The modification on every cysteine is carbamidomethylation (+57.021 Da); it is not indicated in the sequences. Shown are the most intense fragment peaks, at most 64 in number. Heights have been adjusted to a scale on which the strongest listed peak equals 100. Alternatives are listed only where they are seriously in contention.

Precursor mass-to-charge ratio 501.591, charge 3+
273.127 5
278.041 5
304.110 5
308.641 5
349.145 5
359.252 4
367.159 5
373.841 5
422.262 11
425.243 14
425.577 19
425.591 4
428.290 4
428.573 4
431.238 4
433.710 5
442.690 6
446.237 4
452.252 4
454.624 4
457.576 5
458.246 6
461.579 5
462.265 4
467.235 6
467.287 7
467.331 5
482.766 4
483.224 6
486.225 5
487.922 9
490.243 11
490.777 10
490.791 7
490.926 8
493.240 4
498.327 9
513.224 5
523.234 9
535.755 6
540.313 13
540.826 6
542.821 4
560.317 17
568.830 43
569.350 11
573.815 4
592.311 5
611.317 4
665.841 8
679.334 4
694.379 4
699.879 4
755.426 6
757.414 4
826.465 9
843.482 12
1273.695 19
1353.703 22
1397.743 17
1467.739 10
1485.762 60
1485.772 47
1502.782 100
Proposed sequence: DNHGVHAQEALRR
Confidence: good, 90%
Could also be: n/a
Modifications: none; Molecular formula: C61H99N25O20; Intensity explained: 22%; Backbone bonds with an ion: 6 of 12; Measured neutral mass: 1501.751 Da; Stretches of unproven order: A7-R13
Fragment assignments: 843.482 y7, 490.777 y8++ +H, 540.313 y9++ +V, 568.830 y10++ +G, 1273.695 y11 +H, 694.379 y12++ +N, 523.234 b5, 498.327 y4-NH3, 755.426 y6-NH3, 826.465 y7-NH3, 560.317 y10-NH3++

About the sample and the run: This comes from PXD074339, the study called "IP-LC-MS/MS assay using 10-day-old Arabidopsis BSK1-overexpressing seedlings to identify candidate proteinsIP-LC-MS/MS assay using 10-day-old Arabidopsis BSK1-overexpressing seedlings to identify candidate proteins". In terms of species, the sample is from Arabidopsis thaliana. The sample: material: seedlings; time: 10 days; extract: anti-GFP immunoprecipitation. The enzyme used for digestion was trypsin. For these measurements the instrument was timsTOF Pro and fragmentation was done by CID.